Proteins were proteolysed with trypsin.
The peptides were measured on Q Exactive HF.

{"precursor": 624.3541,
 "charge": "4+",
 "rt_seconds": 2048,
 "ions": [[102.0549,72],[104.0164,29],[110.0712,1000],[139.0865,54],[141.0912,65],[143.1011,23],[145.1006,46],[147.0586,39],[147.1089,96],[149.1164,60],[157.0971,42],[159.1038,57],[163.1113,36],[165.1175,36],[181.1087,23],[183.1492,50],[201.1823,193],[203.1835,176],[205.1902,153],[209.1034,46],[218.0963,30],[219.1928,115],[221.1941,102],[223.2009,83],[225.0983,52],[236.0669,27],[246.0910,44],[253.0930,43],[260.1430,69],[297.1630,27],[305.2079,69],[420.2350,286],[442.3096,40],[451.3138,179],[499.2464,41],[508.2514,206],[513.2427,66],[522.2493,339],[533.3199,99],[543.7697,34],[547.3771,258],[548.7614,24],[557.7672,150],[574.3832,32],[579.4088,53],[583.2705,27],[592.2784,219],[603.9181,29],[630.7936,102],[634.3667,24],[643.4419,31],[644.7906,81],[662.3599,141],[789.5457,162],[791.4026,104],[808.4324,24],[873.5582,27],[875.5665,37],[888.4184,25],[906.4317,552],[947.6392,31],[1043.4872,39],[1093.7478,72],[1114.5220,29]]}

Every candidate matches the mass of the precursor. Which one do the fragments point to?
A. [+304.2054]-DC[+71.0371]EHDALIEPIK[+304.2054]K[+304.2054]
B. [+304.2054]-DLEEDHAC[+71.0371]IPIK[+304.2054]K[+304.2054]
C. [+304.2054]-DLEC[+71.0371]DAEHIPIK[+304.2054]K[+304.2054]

The answer is B.

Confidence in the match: 0.90
Interpreted peaks:
102.0549 → imm. E
110.0712 → imm. H
181.1087 → HA-CO internal
209.1034 → HA internal
218.0963 → AC[+71.0371]-CO internal
225.0983 → DH-CO internal
246.0910 → AC[+71.0371] internal
253.0930 → DH internal
305.2079 → cleaved tag
420.2350 → b1+
442.3096 → y2++
451.3138 → y1+
513.2427 → b6-H2O++
522.2493 → b6++
533.3199 → b2+
547.3771 → y4++
548.7614 → b7-H2O++
557.7672 → b7++
603.9181 → y5++
634.3667 → a3+
643.4419 → PIK[+304.2054] internal
644.7906 → b8++
662.3599 → b3+
791.4026 → b4+
888.4184 → b5-H2O+
906.4317 → b5+
1043.4872 → b6+
1093.7478 → y4+
1114.5220 → b7+